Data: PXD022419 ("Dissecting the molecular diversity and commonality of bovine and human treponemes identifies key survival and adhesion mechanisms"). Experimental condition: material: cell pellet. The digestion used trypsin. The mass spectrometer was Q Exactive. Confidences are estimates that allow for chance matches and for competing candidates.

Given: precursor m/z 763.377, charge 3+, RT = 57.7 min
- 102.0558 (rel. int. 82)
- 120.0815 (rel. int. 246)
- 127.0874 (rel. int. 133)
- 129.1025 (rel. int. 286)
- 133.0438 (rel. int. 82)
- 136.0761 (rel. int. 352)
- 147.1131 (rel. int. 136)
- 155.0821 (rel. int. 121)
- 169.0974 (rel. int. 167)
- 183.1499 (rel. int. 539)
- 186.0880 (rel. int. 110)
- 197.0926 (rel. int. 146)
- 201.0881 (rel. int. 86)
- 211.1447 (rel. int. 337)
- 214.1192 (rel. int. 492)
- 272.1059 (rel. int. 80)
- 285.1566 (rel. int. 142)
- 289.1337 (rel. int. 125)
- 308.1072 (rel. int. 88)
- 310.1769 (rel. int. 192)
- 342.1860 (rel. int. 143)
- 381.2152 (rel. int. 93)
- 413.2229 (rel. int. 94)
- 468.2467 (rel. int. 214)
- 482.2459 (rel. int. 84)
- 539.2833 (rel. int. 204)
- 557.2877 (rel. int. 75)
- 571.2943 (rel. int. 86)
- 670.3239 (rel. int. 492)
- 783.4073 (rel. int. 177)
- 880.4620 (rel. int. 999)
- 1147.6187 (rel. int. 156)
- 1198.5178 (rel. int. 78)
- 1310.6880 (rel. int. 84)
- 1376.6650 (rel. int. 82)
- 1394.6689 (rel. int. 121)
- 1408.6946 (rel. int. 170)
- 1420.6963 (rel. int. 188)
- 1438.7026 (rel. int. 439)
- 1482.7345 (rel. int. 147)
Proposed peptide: VNAEFC[+57.0215]KEYGPLPIMASAYK 0.99
Molecular formula: C104H158N24O30S2; Calculated mass: 2287.1017 Da; Bonds covered: 13 of 19; From protein: Sugar ABC transporter substrate-binding protein (FUT82_05780, A0AAE6M7A2); Protein positions: 337-356; Order not fixed by the main ion series: V1-N2, E4-E8, P11-L12
Identified fragments:
102.0558: immonium E
120.0815: immonium F
127.0874: internal GP-CO
129.1025: y1-H2O
133.0438: immonium C(cam)
136.0761: immonium Y
147.1131: y1
155.0821: internal GP
183.1499: internal PL-CO
186.0880: internal NA
197.0926: b2-NH3
201.0881: internal AE
211.1447: internal PL
214.1192: b2
285.1566: b3
289.1337: internal C[+57.0215]K
308.1072: internal FC[+57.0215]
310.1769: y2
342.1860: internal PIM
381.2152: y3
413.2229: internal PIMA
468.2467: y4
539.2833: y5
571.2943: internal PIMASA
670.3239: y6
783.4073: y7
880.4620: y8
1147.6187: y11
1198.5178: b10
1310.6880: y12